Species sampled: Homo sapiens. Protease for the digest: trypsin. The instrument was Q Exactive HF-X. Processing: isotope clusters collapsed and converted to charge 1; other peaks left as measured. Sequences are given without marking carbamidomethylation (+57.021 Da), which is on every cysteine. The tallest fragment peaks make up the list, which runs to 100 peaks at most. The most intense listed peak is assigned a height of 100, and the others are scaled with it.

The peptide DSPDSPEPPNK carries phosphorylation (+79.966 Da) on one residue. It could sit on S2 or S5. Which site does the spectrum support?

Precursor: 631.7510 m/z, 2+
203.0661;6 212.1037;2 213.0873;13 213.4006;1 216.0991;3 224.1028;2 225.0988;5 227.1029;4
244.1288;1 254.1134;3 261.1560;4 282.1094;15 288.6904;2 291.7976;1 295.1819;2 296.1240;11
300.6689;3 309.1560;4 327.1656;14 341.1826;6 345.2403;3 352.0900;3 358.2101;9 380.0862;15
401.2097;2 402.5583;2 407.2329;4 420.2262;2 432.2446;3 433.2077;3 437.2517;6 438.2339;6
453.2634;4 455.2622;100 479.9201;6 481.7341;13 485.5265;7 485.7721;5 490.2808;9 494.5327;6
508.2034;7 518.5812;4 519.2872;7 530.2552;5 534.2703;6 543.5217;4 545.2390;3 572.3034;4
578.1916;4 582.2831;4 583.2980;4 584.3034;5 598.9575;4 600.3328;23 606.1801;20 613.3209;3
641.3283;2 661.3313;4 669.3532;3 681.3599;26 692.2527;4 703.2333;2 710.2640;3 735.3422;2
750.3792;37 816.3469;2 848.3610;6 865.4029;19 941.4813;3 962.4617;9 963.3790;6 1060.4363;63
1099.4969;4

The location is S5: DSPDS(+79.97)PEPPNK. Fits S5, not S2: y7 at 848.3610, y8 at 963.3790 and y9 at 1060.4363.

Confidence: firm, 99%
Fragment ions:
| m/z | ion |
|---|---|
| 203.0661 | b2 |
| 212.1037 | PN internal |
| 213.0873 | PD internal |
| 227.1029 | PE internal |
| 244.1288 | y2-NH3 |
| 261.1560 | y2 |
| 282.1094 | b3-H2O |
| 309.1560 | PPN internal |
| 341.1826 | y6²⁺ |
| 358.2101 | y3 |
| 380.0862 | PDS(+79.97) internal |
| 433.2077 | y8-H3PO4²⁺ |
| 437.2517 | y4-H2O |
| 438.2339 | y4-NH3 |
| 455.2622 | y4 |
| 481.7341 | y9-H3PO4²⁺ |
| 584.3034 | y5 |
| 606.1801 | PDS(+79.97)PE internal |
| 681.3599 | y6 |
| 703.2333 | PDS(+79.97)PEP internal |
| 710.2640 | b7-H3PO4 |
| 750.3792 | y7-H3PO4 |
| 848.3610 | y7 |
| 865.4029 | y8-H3PO4 |
| 962.4617 | y9-H3PO4 |
| 963.3790 | y8 |
| 1060.4363 | y9 |